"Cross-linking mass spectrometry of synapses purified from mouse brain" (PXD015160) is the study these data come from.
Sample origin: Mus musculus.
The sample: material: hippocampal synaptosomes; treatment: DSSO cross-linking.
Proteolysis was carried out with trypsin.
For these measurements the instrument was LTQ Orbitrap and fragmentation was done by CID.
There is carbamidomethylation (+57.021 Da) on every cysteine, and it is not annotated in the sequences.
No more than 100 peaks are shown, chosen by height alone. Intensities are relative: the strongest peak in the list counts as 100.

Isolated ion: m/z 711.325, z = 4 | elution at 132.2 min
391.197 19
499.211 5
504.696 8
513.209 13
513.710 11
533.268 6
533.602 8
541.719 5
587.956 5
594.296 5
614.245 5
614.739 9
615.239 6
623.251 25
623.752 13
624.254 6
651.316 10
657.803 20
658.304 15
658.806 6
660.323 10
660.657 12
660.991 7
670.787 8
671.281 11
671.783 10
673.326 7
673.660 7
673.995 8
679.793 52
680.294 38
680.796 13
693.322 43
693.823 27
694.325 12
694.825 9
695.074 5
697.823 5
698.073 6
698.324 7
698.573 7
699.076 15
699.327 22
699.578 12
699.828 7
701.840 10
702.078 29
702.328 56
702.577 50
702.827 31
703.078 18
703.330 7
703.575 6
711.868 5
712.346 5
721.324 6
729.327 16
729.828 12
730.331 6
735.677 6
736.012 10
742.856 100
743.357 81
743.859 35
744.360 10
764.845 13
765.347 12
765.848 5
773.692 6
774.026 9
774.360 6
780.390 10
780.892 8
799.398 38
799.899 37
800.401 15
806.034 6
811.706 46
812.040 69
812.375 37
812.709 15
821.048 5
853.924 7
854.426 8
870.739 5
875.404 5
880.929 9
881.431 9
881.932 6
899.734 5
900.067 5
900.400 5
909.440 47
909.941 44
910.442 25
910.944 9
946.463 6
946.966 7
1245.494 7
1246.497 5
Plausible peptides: unassigned
Precursor neutral mass: 2841.271 Da